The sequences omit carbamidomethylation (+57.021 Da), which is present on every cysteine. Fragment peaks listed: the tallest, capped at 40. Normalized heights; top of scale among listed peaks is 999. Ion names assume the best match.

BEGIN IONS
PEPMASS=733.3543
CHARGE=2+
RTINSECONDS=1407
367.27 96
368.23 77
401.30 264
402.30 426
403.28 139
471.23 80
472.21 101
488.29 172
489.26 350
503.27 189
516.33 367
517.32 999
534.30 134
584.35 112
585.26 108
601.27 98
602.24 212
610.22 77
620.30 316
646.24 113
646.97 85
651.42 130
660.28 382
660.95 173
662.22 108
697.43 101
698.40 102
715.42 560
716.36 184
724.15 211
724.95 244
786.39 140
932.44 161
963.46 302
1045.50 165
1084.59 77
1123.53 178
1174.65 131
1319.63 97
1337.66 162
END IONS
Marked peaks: 503.27 is y(4), 516.33 is b(4)-H2O, 517.32 is b(4)-NH3, 534.30 is b(4), 601.27 is y(5)-NH3, 660.28 is b(11)(2+) or y(11)-H2O(2+), 786.39 is y(7)-H2O, 932.44 is y(8), 963.46 is b(8), 1045.50 is y(9), 1123.53 is b(9), 1174.65 is y(10), 1319.63 is b(11), 1337.66 is y(11)
Top candidate: KYEIKEGDCPVQ
Confidence in the match: 0.99
Chemical formula: C63H100N16O22S
Error: +1.5 ppm
Matched intensity: 43%
Backbone bonds with an ion: 7 of 11
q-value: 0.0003
Protein's organism: Homo sapiens
Observed mass: 1464.694 Da
Peptide ends: one end was not made by the enzyme

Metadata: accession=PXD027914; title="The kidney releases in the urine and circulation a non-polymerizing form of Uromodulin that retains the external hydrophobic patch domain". Derived from Homo sapiens. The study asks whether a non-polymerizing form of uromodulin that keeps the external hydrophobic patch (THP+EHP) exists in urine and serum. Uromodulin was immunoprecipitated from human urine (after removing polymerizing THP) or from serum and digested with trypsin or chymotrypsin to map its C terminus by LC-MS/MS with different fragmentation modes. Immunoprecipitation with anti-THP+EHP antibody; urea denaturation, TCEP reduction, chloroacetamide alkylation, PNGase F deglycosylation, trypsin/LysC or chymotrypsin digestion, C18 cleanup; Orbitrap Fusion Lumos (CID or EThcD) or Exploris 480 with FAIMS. Recorded for this sample: method: Orbitrap Fusion Lumos, chymotrypsin digest, CID. Proteolytic enzyme: chymotrypsin. Fragmentation technique: CID. Low-resolution MS/MS; allow 0.5 m/z on fragment masses.